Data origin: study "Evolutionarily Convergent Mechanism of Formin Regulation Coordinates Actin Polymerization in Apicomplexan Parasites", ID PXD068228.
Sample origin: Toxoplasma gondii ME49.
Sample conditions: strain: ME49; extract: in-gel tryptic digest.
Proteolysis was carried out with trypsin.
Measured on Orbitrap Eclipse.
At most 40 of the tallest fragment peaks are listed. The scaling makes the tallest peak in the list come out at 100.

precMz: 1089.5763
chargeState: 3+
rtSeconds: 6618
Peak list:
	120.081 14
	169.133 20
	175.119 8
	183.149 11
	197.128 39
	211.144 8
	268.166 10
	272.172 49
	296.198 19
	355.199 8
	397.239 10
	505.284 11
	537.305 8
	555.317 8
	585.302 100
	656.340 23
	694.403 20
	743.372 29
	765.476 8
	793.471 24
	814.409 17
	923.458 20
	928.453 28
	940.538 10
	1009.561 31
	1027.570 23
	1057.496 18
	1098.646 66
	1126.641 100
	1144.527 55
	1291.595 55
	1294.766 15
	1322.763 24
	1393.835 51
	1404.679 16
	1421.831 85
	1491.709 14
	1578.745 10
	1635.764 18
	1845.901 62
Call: GRQPIAAVFSVPVVPLGSSLFSENASAPSEPR
Certainty: 0.99
Modifications: none | Calculated monoisotopic mass: 3265.7095 Da | Error: -0.8 ppm | Backbone bonds with an ion: 21 of 31 | Protein: Bacterial alpha-2-macroglobulin MG10 domain-containing protein (TGME49_215910, A0A125YHY7) | Protein positions: 86-117 | Species: Toxoplasma gondii | Order not shown by the fragments: G1-A7, P12-V13, P15-L16, P28-E30
Explained peaks: [(120.081, "F immonium"), (169.133, "VP-CO internal"), (175.119, "y(1)"), (183.149, "PI-CO internal"), (197.128, "VP internal"), (211.144, "PI internal"), (268.166, "PLG internal"), (272.172, "y(2)"), (296.198, "VPV internal"), (355.199, "PLGS internal"), (397.239, "b(8)++"), (505.284, "b(10)-H2O++"), (555.317, "PLGSSL internal"), (585.302, "y(5)"), (656.340, "y(6)"), (694.403, "b(7)"), (743.372, "y(7)"), (765.476, "a(8)"), (793.471, "b(8)"), (814.409, "y(8)"), (923.458, "y(18)++"), (928.453, "y(9)"), (940.538, "b(9)"), (1009.561, "b(10)-H2O"), (1027.570, "b(10)"), (1057.496, "y(10)"), (1098.646, "a(11)"), (1126.641, "b(11)"), (1144.527, "y(11)"), (1291.595, "y(12)"), (1294.766, "a(13)"), (1322.763, "b(13)"), (1393.835, "a(14)"), (1404.679, "y(13)"), (1421.831, "b(14)"), (1491.709, "y(14)"), (1578.745, "y(15)"), (1635.764, "y(16)"), (1845.901, "y(18)")]